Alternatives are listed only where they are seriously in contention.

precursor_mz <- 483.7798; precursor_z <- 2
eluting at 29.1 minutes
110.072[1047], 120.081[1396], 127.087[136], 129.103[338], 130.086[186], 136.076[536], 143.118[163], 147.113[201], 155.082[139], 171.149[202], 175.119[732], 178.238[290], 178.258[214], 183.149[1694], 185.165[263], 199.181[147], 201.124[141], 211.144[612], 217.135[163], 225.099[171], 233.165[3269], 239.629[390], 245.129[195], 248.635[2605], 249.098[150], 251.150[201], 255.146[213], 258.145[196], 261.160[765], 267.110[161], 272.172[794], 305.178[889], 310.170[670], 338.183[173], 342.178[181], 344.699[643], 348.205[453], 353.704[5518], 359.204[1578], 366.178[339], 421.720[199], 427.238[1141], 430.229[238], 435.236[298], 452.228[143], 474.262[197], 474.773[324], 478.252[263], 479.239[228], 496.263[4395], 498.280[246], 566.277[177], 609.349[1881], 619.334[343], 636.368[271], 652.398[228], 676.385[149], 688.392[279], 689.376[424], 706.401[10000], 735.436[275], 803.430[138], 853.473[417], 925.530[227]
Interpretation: IFPLHSPR
P(correct): 0.99
Alternatives: n/a
Molecular formula: C46H71N13O10 | Share of listed intensity explained: 86% | Bonds covered: 7 of 7 | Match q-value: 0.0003 | Order taken from the database: none
Assigned peaks: 110.072 = imm(H); 120.081 = imm(F); 175.119 = y1; 183.149 = internal PL-28; 211.144 = internal PL; 217.135 = internal FP-28; 225.099 = internal HS; 233.165 = a2; 239.629 = y4-18^2; 245.129 = internal FP; 248.635 = y4^2; 251.150 = internal LH; 255.146 = y2-17; 261.160 = b2; 272.172 = y2; 305.178 = y5^2; 338.183 = internal LHS; 342.178 = y3-17; 344.699 = y6-18^2; 348.205 = internal PLH; 353.704 = y6^2; 359.204 = y3; 427.238 = y7^2; 435.236 = internal PLHS; 474.773 = precursor-18^2; 478.252 = y4-18; 479.239 = y4-17; 496.263 = y4; 609.349 = y5; 688.392 = y6-18; 689.376 = y6-17; 706.401 = y6; 853.473 = y7

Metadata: The sample is from Moorella thermoacetica ATCC 39073. Sample conditions: strain: ATCC 39073. For digestion, trypsin was used. MS2 spectra: HCD, acquired on Orbitrap Fusion Lumos.